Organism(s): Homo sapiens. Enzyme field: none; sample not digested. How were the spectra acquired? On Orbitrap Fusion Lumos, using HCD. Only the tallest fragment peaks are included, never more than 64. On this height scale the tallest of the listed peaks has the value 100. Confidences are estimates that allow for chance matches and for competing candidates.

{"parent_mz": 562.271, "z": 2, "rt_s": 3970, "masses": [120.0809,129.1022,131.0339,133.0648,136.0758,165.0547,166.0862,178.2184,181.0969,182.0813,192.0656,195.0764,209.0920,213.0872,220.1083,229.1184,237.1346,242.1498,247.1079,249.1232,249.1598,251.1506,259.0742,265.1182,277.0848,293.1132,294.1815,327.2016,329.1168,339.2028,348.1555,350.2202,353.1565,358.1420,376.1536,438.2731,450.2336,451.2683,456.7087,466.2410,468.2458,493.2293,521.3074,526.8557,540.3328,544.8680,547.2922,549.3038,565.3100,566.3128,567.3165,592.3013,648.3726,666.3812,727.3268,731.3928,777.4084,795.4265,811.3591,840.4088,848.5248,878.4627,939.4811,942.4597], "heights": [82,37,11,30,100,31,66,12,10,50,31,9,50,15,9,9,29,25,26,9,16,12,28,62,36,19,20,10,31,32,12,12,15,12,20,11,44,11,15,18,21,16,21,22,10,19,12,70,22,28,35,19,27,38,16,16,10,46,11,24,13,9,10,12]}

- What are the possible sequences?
  EPLQVVEM(ox)Y
Posterior probability: 99%

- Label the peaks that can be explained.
  182.08 -> y1, 329.12 -> y2, 468.25 -> b4, 567.32 -> b5, 666.38 -> b6, 795.43 -> b7, 942.46 -> b8, 265.12 -> y2-64, 493.23 -> y4-64, 592.30 -> y5-64, 209.09 -> b2-18, 450.23 -> b4-18, 549.30 -> b5-18, 648.37 -> b6-18, 777.41 -> b7-18, 878.46 -> b8-64, 327.20 -> internal QVV, 339.20 -> internal PLQ, 358.14 -> internal VEM(ox)-18, 376.15 -> internal VEM(ox), 438.27 -> internal PLQV, 136.08 -> Y immonium

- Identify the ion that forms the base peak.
  Assignment for m/z 136.0758: Y immonium, i.e. the immonium ion of tyrosine.

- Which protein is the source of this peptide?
  Transmembrane protein 131 (TMEM131, Q92545), residues 238 to 246.

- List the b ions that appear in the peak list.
  b4, b5, b6, b7 and b8.